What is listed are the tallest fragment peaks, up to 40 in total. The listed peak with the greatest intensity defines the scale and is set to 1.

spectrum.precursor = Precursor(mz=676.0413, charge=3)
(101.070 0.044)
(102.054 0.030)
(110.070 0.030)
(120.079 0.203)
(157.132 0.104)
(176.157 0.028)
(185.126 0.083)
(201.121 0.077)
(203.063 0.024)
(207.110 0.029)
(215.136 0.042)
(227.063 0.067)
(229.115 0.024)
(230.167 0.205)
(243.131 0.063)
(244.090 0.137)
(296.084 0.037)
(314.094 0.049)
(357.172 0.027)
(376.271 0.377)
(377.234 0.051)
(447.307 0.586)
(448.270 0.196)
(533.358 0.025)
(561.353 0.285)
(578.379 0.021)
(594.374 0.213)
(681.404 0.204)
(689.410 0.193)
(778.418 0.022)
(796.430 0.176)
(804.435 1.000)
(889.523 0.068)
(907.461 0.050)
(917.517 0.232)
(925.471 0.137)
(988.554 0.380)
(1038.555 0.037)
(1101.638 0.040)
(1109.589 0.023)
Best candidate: [+229.1629]-FAIQDIAIEDSFAK[+229.1629] 0.99
Chemical formula: C88[13C]8H150N18[15N]2O27
Theoretical neutral mass: 2025.1188 Da
Backbone bonds with an ion: 13 of 13
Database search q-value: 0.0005
Protein: Alpha actinin (NEMVEDRAFT_v1g206855, A7S4X0)
Position in protein: 130-143
Organism: Nematostella vectensis
Observed mass: 2025.102 Da
Explained peaks: b5+ = 804.44 | y2+ = 447.31 | b7+ = 988.55 | y1+ = 376.27 | b3+ = 561.35 | b6+ = 917.52 | y3+ = 594.37 | whole tag = 230.17 | y4+ = 681.40 | Imm-F = 120.08 | b2+ = 448.27 | b4+ = 689.41 | y5+ = 796.43 | y6+ = 925.47 | internal QD = 244.09 | internal AI-CO = 157.13 | internal AI = 185.13 | internal DI-CO = 201.12 | a6+ = 889.52 | internal IE = 243.13 | b1+ = 377.23 | y6-H2O+ = 907.46 | Imm-Q = 101.07 | internal IE-CO = 215.14 | b8+ = 1101.64 | y7+ = 1038.56 | Imm-E = 102.05 | internal IQD = 357.17 | a3+ = 533.36 | internal DS = 203.06 | internal DI = 229.12 | y8+ = 1109.59 | y5-H2O+ = 778.42

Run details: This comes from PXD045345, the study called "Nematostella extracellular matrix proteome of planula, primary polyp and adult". Sample: Nematostella vectensis. The sample: material: decellularized mesoglea (extracellular matrix). The proteins underwent trypsin digestion. Spectra were acquired on Q Exactive.